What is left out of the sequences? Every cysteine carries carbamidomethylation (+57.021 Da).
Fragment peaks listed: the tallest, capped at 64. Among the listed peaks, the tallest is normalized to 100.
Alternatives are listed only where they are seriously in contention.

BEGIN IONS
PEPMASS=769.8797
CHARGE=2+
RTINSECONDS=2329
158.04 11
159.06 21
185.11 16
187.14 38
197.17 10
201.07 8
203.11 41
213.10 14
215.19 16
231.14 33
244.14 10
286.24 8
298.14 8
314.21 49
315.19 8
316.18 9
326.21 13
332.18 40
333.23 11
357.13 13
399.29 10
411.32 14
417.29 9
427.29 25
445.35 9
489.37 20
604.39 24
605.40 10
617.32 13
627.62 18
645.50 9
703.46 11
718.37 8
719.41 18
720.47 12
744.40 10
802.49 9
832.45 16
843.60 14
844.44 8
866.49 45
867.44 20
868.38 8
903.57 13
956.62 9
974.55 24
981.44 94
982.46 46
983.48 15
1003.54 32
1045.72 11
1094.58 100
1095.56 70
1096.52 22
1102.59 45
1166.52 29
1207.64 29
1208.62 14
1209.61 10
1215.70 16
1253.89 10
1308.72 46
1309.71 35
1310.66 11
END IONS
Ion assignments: y4 at 489.37, y5 at 604.39, y6 at 719.41, y7 at 866.49, y8 at 981.44, y9 at 1094.58, y10 at 1207.64, y11 at 1308.72, b2 at 231.14, b3 at 332.18, b4 at 445.35, b2-18 at 213.10, b3-18 at 314.21, b4-18 at 427.29, b7-18 at 802.49, a2 at 203.11, a4 at 417.29, y5 isotope at 605.40, y7 isotope at 867.44, y8 isotope at 982.46, y9 isotope at 1095.56, y10 isotope at 1208.62, y11 isotope at 1309.71
Potential peptides:
1) MVTIIDFDDNLSR - 99%
Mods: none
Formula: C66H107N17O23S
Theoretical neutral mass: 1537.7446 Da
Bonds covered: 8 of 12
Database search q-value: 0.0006
Measured neutral mass: 1537.745 Da
Residues whose order the peaks leave open: M1-V2, N10-R13

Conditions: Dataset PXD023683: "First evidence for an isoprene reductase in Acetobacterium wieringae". The sample: organism: enrichment culture (Acetobacterium wieringae and Comamonas sp.); material: cells; medium: H2/bicarbonate minimal medium; treatment: isoprene; time: 10 days. Proteolysis was carried out with trypsin. The mass spectrometer used was Orbitrap Fusion Lumos, with HCD as the fragmentation method. MS2 resolution: low (0.5 m/z tolerance).